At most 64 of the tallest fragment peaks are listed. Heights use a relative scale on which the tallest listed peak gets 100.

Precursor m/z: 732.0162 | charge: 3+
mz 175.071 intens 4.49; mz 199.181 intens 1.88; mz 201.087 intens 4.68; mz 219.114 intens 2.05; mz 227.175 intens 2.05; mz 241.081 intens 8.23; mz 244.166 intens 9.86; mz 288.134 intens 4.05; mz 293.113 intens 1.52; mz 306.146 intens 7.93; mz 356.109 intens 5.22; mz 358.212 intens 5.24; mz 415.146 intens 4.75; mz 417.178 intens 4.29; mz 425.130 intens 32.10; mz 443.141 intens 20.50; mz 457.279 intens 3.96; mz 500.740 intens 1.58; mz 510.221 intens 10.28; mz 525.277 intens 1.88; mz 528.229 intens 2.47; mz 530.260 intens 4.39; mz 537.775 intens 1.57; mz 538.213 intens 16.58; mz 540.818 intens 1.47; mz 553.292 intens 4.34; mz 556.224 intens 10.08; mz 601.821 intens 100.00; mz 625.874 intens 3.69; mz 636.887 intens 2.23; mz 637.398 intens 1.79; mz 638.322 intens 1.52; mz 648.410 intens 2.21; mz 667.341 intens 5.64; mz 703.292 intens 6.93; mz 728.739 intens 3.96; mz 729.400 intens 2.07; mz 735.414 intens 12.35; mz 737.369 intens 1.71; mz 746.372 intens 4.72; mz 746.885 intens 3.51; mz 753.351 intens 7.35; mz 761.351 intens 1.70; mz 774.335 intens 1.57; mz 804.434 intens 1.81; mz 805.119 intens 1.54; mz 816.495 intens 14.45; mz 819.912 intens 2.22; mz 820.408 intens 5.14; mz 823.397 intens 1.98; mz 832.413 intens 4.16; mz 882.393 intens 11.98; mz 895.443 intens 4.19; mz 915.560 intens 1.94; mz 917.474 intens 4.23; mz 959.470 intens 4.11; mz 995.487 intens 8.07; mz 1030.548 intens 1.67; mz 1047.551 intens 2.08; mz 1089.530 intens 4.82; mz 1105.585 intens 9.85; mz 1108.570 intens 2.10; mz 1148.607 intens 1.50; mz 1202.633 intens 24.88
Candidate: (-17.03)-QEDSLFASMPPLC(+57.02)PIGSHPK (prob. 0.99)
Modifications: cyclisation to pyroglutamate on the N-terminus and carbamidomethylation on C13
Precursor mass error: +1.5 ppm
Cleavages seen: 13 of 19
Protein: YEATS domain-containing protein 2 (YEATS2, Q9ULM3)
Neutral mass: 2193.027 Da
Assignments: 219.114: int. FA | 241.081: b2 | 244.166: y2 | 288.134: int. FAS-H2O | 306.146: int. FAS | 356.109: b3 | 415.146: a4 | 425.130: b4-H2O | 443.141: b4 | 525.277: y5 | 528.229: a5 | 538.213: b5-H2O | 553.292: y10^2 | 556.224: b5 | 601.821: y11^2 | 667.341: y12^2 | 703.292: b6 | 735.414: y7 | 737.369: y14-H2O^2 | 746.372: y14^2 | 774.335: b7 | 819.912: y15^2 | 895.443: y8 | 1105.585: y10 | 1202.633: y11

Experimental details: The biological source of the sample is Homo sapiens. Sample conditions: strain: U2OS; treatment: untreated; time: 0 h; extract: His10-SUMO-2 conjugate purification (denaturing). Proteolysis was carried out with trypsin. Which fragmentation method? HCD.